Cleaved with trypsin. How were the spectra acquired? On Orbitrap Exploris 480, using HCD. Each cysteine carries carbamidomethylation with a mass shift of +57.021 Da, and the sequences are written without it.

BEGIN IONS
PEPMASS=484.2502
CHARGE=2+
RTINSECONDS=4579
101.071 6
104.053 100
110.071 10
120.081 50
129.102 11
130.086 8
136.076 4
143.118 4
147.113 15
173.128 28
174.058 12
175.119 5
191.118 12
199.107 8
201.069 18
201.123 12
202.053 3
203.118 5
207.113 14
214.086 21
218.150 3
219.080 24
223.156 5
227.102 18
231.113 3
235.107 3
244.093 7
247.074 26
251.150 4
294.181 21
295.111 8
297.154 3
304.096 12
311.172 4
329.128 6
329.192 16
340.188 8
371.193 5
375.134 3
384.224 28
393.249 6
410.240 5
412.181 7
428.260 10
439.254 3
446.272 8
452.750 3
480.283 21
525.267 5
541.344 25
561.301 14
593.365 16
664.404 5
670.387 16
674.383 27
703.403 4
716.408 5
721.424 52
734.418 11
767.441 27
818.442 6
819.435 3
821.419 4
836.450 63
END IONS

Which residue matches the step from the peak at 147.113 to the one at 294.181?
Difference 147.068, in line with phenylalanine (F) (residue mass 147.068).

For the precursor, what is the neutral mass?
It comes to 966.486 Da, via (m/z − 1.00728) × 2.

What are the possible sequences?
MDGAISVFK
Chance of being right: 99%
Competing matches: none in contention

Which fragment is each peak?
y1 147.113
y2 294.181
y3 393.249
y4 480.283
y5 593.365
y6 664.404
y7 721.424
y8 836.450
b2 247.074
b3 304.096
b4 375.134
y1-H2O 129.102
y1-NH3 130.086
y8-H2O 818.442
a2 219.080
int. DGA 244.093
immonium M 104.053
immonium F 120.081
Further peaks fit a co-eluting peptide: SLPELVPGR (2+), giving y1 175.119, b2 201.123, y3 329.192, y4 428.260, y5 541.344, y6 670.387, y7 767.441